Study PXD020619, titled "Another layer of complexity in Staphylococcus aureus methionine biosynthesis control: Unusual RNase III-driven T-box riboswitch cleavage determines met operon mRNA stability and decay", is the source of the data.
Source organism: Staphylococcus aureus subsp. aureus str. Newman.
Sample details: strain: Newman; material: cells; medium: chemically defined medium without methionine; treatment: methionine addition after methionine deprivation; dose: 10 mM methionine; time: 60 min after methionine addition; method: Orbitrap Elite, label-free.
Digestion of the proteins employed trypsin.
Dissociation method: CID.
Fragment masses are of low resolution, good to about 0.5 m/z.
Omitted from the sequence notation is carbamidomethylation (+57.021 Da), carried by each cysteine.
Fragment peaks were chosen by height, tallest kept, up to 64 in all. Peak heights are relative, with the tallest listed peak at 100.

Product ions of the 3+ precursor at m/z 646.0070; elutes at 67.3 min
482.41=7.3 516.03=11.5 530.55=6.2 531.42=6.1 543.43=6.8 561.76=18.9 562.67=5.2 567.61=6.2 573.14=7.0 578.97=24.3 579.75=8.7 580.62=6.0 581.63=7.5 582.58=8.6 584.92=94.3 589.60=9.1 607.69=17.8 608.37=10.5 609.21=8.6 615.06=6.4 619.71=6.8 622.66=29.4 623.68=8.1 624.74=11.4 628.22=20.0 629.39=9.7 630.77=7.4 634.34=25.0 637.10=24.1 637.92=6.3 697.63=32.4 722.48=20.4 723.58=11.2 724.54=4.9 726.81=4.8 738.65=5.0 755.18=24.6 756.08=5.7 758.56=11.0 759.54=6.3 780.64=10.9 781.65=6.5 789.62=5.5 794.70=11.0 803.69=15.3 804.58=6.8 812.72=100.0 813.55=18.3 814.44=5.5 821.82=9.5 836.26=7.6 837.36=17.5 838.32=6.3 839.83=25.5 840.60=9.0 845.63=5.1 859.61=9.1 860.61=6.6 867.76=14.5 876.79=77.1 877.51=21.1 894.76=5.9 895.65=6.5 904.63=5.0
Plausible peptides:
#1 ALKDN(deam)GVDREDLFITTK | 95%
Chemical formula: C84H138N22O30
Monoisotopic mass: 1934.9949 Da
Precursor error: +2.2 ppm
Explained intensity: 46%
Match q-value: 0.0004
From protein: Aldo/keto reductase family protein (NWMN_0672, A0A0H3K7I4)
Species: Staphylococcus aureus
Measured neutral mass: 1934.999 Da
Stretches of unproven order: A1-L2, G6-D8, R9-E10, L12-I14, T15-K17
Annotated peaks: 722.48 [y6], 837.36 [y7], 561.76 [y9^2+], 697.63 [y12^2+], 755.18 [y13^2+], 812.72 [y14^2+], 876.79 [y15^2+], 584.92 [y15^3+], 543.43 [b5], 607.69 [b11^2+], 794.70 [b14^2+], 723.58 [y6 isotope], 838.32 [y7 isotope]